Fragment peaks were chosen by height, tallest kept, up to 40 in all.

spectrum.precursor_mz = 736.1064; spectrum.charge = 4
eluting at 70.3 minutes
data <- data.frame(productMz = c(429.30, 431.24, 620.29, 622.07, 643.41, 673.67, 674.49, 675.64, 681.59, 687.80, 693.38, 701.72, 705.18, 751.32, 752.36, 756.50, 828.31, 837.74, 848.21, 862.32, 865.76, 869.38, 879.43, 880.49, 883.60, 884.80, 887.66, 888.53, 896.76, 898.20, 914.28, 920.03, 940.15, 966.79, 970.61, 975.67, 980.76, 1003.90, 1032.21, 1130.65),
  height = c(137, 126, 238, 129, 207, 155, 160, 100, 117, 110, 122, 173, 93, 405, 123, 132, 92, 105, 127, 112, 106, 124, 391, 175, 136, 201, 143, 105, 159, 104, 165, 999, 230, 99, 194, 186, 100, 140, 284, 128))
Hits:
  ALSQDDQDDIHLKLEDIIQMTDC[Carbamidomethyl]PK	90%
Mods: carbamidomethylation on C23
Monoisotopic mass: 2940.3845 Da
Bond coverage: 5 of 24
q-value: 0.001
Neutral mass: 2940.396 Da
Order taken from the database: A1-L2, S3-I17, T21-K25
Ion assignments: {"920.03": "y_23^3", "751.32": "y_6", "879.43": "y_7", "1032.21": "b_18^2", "620.29": "y_5", "975.67": "b_17^2", "880.49": "y_7 iso1", "752.36": "y_6 iso1", "862.32": "y_7-NH3"}

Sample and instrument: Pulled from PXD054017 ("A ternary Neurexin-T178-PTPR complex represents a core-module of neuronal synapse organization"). Organisms in this study: Mus musculus and Rattus norvegicus. Sample conditions: material: brain membrane fraction; treatment: control IgG affinity purification; method: Orbitrap Elite, CID top10. Digestion was done with trypsin. Fragment ions were generated by CID. Fragment masses are of low resolution, good to about 0.5 m/z.